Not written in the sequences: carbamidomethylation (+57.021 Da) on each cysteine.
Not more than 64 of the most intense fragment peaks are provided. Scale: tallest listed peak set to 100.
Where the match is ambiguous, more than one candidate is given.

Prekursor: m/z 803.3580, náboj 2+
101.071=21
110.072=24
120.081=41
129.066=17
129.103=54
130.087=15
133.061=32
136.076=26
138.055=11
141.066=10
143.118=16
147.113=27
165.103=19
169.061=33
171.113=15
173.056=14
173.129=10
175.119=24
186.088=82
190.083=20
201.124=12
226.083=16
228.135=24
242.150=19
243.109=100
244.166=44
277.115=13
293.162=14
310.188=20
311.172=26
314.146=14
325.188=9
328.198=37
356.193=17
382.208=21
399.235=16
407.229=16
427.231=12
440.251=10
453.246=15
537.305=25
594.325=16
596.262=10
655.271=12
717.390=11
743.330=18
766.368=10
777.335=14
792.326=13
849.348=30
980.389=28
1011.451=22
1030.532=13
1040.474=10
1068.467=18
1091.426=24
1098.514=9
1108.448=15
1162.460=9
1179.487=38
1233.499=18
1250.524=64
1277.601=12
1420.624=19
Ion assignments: 133.061 [y1 +N], 190.083 [y2 +G], 277.115 [y3 +S], 655.271 [y7], 792.326 [y8 +H], 849.348 [y9 +G], 980.389 [y10 +M], 1108.448 [y11 +Q], 1179.487 [y12 +A], 1250.524 [y13 +A], 1420.624 [y15 +GI], 186.088 [b2 +GQ], 243.109 [b3 +G], 356.193 [b4 +I], 427.231 [b5 +A], 1098.514 [b11], 173.056 [y2-17], 1091.426 [y11-17], 1162.460 [y12-17], 1233.499 [y13-17], 169.061 [b2-17], 226.083 [b3-17], 328.198 [a4], 399.235 [a5], 143.118 [int. GI-28], 171.113 [int. GI], 242.150 [int. GIA], 101.071 [Q immonium], 110.072 [H immonium], 120.081 [F immonium]
Sequence: GQGIAAQMGHFSGSSGN
Match confidence: secure
Elemental formula: C65H100N22O24S | Share of listed intensity explained: 57% | Bonds covered: 13 of 16 | Protein: NHS-like protein 1 (NHSL1, Q5SYE7) | Location: 288-304 | Neutral mass: 1604.701 Da | Order taken from the database: G1-Q2, S12-S14

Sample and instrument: The sample analysed here came from Homo sapiens. Experimental condition: material: bladder tissue; method: LC-MS/MS, Q Exactive HF. The fragmentation method was HCD.